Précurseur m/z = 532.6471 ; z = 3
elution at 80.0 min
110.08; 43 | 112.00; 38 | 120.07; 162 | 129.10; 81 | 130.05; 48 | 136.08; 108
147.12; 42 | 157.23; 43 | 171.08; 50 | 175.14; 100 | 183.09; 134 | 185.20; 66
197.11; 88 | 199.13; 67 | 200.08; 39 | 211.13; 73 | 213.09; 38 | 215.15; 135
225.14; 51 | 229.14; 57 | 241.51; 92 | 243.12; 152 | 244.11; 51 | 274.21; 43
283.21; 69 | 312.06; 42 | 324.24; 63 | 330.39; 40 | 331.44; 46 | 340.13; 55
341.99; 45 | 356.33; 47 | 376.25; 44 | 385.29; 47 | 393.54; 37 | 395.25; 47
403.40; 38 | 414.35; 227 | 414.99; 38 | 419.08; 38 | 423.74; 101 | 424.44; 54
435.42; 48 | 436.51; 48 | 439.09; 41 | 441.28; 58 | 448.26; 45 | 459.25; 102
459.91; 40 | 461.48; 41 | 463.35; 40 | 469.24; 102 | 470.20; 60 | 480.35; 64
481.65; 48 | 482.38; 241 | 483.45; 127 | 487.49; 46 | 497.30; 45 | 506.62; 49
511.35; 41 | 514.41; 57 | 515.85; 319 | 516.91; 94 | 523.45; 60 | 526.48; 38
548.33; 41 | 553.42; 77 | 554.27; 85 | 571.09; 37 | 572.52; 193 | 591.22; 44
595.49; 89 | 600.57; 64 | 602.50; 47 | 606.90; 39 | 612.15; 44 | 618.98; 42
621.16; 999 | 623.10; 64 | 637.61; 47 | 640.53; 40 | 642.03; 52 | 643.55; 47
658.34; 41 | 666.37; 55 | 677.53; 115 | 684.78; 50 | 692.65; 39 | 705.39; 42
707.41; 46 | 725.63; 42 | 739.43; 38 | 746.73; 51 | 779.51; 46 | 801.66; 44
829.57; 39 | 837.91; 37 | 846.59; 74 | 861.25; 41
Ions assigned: y1 (175.14), y7^2 (423.74), y9^2 (515.85), y10^2 (572.52), y11^2 (621.16), y11^3 (414.35), y12^2 (677.53), b2 (243.12), b3 (356.33), a2 (215.15), imm(F) (120.07)
Leading candidate: ELLPLLAPSFSRPR
ID confidence: very strong
Mods: none
Formula: C74H122N20O19
Error: -0.0 ppm
Intensity explained: 34%
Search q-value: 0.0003
Source protein: NADPH--hemoprotein reductase (TGME49_219630, S8G8K4)
Protein positions: 634-647
Protein's organism: Toxoplasma gondii
Measured neutral mass: 1594.919 Da
Order not fixed by the main ion series: E1-L2, L6-A7, P8-P13

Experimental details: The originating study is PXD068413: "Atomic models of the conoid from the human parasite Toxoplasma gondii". Derived from Toxoplasma gondii. Isolated conoid preparation run on 12% Bis-Tris SDS-PAGE, lanes cut into three sections and pooled, in-gel trypsin digestion; 2 h gradient on C18 CSH nanocolumn, Orbitrap Eclipse OT-IT-HCD. Enzyme used for proteolysis: trypsin. Measurements were performed with Orbitrap Eclipse as the instrument. Fragment masses are of low resolution, good to about 0.5 m/z.